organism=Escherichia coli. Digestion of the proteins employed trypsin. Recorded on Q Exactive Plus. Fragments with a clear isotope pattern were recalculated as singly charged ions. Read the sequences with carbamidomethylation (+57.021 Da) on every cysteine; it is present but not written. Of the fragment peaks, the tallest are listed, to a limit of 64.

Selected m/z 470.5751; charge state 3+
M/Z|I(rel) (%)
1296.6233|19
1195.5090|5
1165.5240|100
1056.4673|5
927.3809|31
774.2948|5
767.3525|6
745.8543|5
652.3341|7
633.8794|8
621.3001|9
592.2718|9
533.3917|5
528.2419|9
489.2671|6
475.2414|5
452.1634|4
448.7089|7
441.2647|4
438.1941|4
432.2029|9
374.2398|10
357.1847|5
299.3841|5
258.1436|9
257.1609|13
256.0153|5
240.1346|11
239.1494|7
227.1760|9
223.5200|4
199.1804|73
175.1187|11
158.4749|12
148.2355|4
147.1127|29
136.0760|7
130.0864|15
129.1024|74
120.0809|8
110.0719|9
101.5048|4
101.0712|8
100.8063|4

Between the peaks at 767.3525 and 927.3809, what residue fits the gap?
The spacing of 160.0284 matches cysteine (C) with carbamidomethylation, whose residue mass is 160.0306.

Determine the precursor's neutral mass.
From (m/z − 1.00728) × 3 we get 1408.703 Da.

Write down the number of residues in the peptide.
Residues: 11.

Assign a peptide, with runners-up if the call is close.
LLQKCDYDVQK
Confidence in the match: 0.99

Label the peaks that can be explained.
147.1127: y1
374.2398: y3
489.2671: y4
652.3341: y5
767.3525: y6
927.3809: y7
528.2419: y8(2+)
592.2718: y9(2+)
1296.6233: y10
227.1760: b2
129.1024: y1-H2O
130.0864: y1-NH3
257.1609: y2-H2O
258.1436: y2-NH3
1165.5240: y9-H2O
199.1804: a2
101.0712: Q immonium
136.0760: Y immonium

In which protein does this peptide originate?
ATP-dependent Clp protease ATP-binding subunit ClpX (clpX, P0A6H3), residues 165 to 175.

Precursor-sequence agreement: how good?
Error in ppm: +1.0 (calculated m/z 470.5746).

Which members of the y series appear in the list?
y1, y3, y4, y5, y6, y7, y8, y9 and y10.